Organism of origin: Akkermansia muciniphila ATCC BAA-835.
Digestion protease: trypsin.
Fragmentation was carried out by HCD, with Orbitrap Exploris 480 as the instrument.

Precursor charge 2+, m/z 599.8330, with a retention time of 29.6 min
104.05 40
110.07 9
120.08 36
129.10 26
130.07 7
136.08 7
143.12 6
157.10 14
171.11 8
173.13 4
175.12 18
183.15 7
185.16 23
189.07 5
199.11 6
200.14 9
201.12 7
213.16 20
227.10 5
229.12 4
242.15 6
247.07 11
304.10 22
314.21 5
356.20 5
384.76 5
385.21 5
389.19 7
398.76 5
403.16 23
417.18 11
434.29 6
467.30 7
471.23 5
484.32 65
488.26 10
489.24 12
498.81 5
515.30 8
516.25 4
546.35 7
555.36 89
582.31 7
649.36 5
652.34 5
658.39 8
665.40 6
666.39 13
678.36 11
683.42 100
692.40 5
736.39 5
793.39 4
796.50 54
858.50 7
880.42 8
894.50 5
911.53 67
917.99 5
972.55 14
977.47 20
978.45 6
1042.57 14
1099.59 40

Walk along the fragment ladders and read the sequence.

The uncharged mass of the precursor at m/z 599.8330 (2+) is 1197.651 Da.

From the C-terminus, the y series, with water plus one proton (19.018) as its origin:
y1 175.12: +156.10 = R
y ion 484.32: +309.20 = a stretch of undetermined residues
y ion 555.36: +71.04 = A
y ion 683.42: +128.06 = Q
y ion 796.50: +113.08 = L/I
y ion 911.53: +115.03 = D
y ion 1042.57: +131.04 = M
y ion 1099.59: +57.02 = G
Delta mass, final y ion to intact peptide (MH+): 99.07 = V

b series (read from the N-terminus; start 1.007, a proton):
b ion 157.10: +156.09 = a gap (could be R, or G + V, in either order)
b ion 403.16: +246.06 = a gap (could be D + M, in either order)
b ion 516.25: +113.09 = L/I

Combined: VGMDLQA(309.20 Da)R. These steps give only the mass of each gap. L is written for L/I.

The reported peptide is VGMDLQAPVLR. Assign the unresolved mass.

PVL weighs 309.205, for the gap of 309.20.
The peptide's calculated mass is 1197.654 Da.

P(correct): 0.99
Assigned peaks: 104.05: immonium M; 129.10: a2; 157.10: b2; 175.12: y1; 185.16: internal VL-CO; 189.07: internal GM; 201.12: internal DL-CO; 213.16: internal VL; 229.12: internal DL; 242.15: internal LQ; 247.07: internal MD; 304.10: internal GMD; 398.76: y7++; 403.16: b4; 417.18: internal GMDL; 467.30: y4-NH3; 484.32: y4; 516.25: b5; 555.36: y5; 666.39: y6-NH3; 683.42: y6; 796.50: y7; 894.50: y8-NH3; 911.53: y8; 1042.57: y9; 1099.59: y10